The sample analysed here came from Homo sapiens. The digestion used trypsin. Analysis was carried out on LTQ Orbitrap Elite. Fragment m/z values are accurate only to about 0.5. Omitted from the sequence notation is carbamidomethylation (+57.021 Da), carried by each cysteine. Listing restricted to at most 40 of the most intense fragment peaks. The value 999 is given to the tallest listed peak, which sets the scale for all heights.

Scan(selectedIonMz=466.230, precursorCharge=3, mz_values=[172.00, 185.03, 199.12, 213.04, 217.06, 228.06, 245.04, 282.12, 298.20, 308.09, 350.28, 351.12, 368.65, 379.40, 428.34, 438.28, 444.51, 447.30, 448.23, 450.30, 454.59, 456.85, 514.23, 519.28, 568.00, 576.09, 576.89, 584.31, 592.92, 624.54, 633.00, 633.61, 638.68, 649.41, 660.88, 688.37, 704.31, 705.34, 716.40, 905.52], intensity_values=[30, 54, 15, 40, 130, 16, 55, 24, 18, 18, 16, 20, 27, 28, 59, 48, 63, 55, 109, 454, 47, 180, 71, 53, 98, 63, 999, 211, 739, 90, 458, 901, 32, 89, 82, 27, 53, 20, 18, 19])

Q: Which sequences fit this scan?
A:
1. MLDK(+4.03)EDFTMMK(+4.03), near certain, 99%

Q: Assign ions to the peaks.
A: 217.06 is a2, 245.04 is b2, 282.12 is y2, 368.65 is b6(2+), 514.23 is y4, 519.28 is y8(2+), 568.00 is y9-H2O(2+), 576.89 is y9(2+), 624.54 is y10-H2O(2+), 633.61 is y10(2+)

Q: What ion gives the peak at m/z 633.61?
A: The peak at m/z 633.61 is assigned to y10(2+), which represents the last 10 residues (LDKEDFTMMK), charge 2+.

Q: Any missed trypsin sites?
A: No, none.